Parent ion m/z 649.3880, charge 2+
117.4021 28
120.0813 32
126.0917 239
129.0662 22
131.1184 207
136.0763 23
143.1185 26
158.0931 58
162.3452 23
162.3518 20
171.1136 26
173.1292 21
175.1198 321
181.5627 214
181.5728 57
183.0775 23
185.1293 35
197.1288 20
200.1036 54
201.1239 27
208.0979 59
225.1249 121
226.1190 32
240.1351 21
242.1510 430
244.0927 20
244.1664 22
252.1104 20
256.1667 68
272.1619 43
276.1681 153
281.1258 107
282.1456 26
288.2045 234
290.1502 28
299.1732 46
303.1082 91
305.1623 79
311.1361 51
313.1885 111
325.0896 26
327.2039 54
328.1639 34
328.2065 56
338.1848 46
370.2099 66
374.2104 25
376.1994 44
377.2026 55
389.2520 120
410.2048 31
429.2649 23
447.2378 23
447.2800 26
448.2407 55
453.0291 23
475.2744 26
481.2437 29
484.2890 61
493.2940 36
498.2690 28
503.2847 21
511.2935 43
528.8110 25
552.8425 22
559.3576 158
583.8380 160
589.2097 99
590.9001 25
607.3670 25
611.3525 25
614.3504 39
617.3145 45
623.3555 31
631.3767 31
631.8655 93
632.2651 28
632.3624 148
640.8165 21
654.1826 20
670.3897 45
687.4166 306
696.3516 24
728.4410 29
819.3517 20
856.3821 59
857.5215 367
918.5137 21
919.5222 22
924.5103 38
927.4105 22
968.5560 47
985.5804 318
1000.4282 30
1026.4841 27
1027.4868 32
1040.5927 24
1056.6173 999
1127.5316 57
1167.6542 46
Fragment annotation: 175.1198 -> y1; 276.1681 -> y2; 389.2520 -> y3; 559.3576 -> y4; 687.4166 -> y5; 857.5215 -> y6; 429.2649 -> y6++; 985.5804 -> y7; 493.2940 -> y7++; 1056.6173 -> y8; 528.8110 -> y8++; 242.1510 -> b2; 313.1885 -> b3; 611.3525 -> b5; 370.2099 -> b6++; 158.0931 -> y1-NH3; 670.3897 -> y5-NH3; 968.5560 -> y7-NH3; 484.2890 -> y7-H2O++; 1167.6542 -> y9-NH3; 583.8380 -> y9-H2O++; 225.1249 -> b2-NH3; 200.1036 -> internal QA; 299.1732 -> internal QK[Acetyl]; 328.1639 -> internal QAQ; 498.2690 -> internal QAQK[Acetyl]; 126.0917 -> imm K(ac)-NH3; 143.1185 -> imm K(ac)
Top candidate: LQAQK[Acetyl]QK[Acetyl]LTR
Probability: 0.90
Close rivals: n/a
Elemental formula: C56H100N18O17; Calculated monoisotopic mass: 1296.7514 Da; Intensity explained: 57%; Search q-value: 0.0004; Source protein: Uncharacterized transporter YDR338C (YDR338C, Q05497); Measured neutral mass: 1296.761 Da

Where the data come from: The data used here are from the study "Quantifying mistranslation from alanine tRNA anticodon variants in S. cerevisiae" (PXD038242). Species: Saccharomyces cerevisiae. The study measures how much alanine is wrongly incorporated into yeast proteins when cells express one of 57 alanine tRNAs with altered anticodons. Each strain carries a single-copy plasmid with one tRNA variant under doxycycline induction, and the proteome is analysed by LC-MS/MS to detect substitutions of the codon-specified amino acid by alanine. Sample details: material: cells; medium: medium lacking leucine and uracil. The sample was digested using trypsin. The measurements used Orbitrap Eclipse as the mass spectrometer and HCD for fragmentation.